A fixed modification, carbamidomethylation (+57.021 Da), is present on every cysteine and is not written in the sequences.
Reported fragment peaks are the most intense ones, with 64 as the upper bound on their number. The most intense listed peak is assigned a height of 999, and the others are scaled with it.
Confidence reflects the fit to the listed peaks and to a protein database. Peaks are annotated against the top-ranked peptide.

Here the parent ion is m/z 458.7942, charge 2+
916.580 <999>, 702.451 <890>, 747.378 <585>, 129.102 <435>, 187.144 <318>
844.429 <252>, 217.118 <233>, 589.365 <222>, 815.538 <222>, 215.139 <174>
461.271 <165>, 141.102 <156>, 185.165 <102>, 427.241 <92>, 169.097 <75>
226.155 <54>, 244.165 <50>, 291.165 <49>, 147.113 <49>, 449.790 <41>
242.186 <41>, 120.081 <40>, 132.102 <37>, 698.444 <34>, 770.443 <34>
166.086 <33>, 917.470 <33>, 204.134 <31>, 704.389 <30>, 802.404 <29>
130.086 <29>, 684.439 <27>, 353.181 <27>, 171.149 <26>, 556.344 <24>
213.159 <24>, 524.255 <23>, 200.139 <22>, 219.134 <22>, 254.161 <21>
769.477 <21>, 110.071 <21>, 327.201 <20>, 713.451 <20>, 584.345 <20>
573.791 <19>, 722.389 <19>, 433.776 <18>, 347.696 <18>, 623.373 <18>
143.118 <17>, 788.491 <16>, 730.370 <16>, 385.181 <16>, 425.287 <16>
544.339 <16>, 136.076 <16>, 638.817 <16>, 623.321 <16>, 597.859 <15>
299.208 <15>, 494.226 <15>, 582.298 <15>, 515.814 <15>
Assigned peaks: 147.113 y1+; 204.134 y2+; 291.165 y3+; 461.271 y5+; 589.365 y6+; 702.451 y7+; 815.538 y8+; 215.139 b2+; 713.451 b7+; 129.102 y1-H2O+; 130.086 y1-NH3+; 684.439 y7-H2O+; 187.144 a2+; 449.790 precursor-H2O++; 916.580 precursor+; 299.208 LKG internal
Matches:
- TLLKGISGK, very high, 99%
PTMs: none
Elemental formula: C41H77N11O12
Mass error: -1.6 ppm
Matched intensity: 60%
Bond coverage: 7 of 8
Organism: Homo sapiens
Observed mass: 915.574 Da

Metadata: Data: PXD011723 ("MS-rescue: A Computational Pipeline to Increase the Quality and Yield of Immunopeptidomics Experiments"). In terms of species, the sample is from Homo sapiens. Sample conditions: strain: Jurkat; material: cells; health: T-cell acute lymphoblastic leukemia; treatment: lysis with Triton X-100; dose: 0.113% (w/v); detergent concentration: high relative to critical micelle concentration; extract: HLA class I immunoprecipitation (W6/32); fraction: pooled odd fractions. Digestion enzyme: none used. The mass spectrometer used for acquisition was Orbitrap Fusion Lumos.